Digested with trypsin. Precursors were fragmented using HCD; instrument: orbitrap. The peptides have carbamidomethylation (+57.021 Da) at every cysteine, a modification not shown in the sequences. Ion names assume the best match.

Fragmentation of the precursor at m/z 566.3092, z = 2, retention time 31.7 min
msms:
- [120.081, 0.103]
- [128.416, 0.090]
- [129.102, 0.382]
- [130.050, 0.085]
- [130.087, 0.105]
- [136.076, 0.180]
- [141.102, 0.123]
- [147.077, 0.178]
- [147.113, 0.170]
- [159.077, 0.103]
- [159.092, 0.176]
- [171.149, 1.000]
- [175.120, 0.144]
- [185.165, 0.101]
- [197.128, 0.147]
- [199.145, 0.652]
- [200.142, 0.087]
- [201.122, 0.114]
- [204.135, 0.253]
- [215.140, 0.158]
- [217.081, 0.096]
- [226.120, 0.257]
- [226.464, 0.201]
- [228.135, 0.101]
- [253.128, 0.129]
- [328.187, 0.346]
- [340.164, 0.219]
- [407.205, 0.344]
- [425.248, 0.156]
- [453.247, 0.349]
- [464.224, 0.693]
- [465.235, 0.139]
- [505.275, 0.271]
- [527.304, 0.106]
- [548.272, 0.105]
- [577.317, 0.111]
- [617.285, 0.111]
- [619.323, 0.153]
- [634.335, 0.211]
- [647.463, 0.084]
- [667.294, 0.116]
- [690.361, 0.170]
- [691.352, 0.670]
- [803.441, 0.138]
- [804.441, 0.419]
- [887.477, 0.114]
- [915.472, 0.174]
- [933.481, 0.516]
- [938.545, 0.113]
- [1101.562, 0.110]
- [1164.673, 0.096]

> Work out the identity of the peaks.
253.128 → y(2) +PH
407.205 → y(4) +PG
464.224 → y(5) +G
577.317 → y(6) +I
634.335 → y(7) +G
691.352 → y(8) +G
804.441 → y(9) +L
933.481 → y(10) +E
199.145 → b(2) +VV
328.187 → b(3) +E
915.472 → y(10)-H2O
171.149 → a(2)
228.135 → int. LGG

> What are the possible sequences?
  VVELGGIGPGPH: 99%

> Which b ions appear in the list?
b2 and b3.

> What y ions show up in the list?
y2, y4, y5, y6, y7, y8, y9 and y10.

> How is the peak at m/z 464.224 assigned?
The ion observed at m/z 464.224 is y(5). It represents the last 5 residues (GPGPH), charge 1+.

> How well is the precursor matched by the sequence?
That is an error of -4.0 ppm, since the calculated m/z is 566.3115.